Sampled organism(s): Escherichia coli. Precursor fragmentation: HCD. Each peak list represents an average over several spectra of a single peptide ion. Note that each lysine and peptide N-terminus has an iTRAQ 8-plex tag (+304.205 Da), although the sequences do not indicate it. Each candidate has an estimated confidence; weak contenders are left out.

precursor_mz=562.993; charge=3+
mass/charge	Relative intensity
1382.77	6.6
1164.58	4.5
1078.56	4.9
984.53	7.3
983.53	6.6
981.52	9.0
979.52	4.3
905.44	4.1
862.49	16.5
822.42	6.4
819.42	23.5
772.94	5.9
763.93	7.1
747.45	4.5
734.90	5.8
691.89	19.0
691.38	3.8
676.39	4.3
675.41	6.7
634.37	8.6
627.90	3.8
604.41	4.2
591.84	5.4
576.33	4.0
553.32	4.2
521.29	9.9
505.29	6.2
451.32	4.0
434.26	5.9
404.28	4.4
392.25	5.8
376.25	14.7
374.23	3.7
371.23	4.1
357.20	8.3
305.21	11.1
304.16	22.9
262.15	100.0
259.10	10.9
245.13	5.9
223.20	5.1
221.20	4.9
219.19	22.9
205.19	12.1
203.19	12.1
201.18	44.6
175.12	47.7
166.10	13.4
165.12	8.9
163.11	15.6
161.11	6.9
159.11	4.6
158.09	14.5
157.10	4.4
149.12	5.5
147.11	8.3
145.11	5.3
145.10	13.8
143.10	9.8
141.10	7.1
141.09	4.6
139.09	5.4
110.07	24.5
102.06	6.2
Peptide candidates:
#1 AEGLFKEER (confident)
Chemical formula: C61[13C]14H123N19[15N]2O22; Monoisotopic mass: 1685.9562 Da; Backbone bonds with an ion: 6 of 8; Source protein: 2-amino-3-ketobutyrate coenzyme A ligase (kbl, P0AB77); Location: 18-26; Protein's organism: Escherichia coli; Order not shown by the fragments: G3-L4, F5-K6
Fragment ions:
175.12 y(1)
304.16 y(2)
591.84 y(7)++
376.25 b(1)
505.29 b(2)
675.41 b(4)
627.90 b(6)++
158.09 y(1)-NH3
102.06 immonium E
305.21 whole tag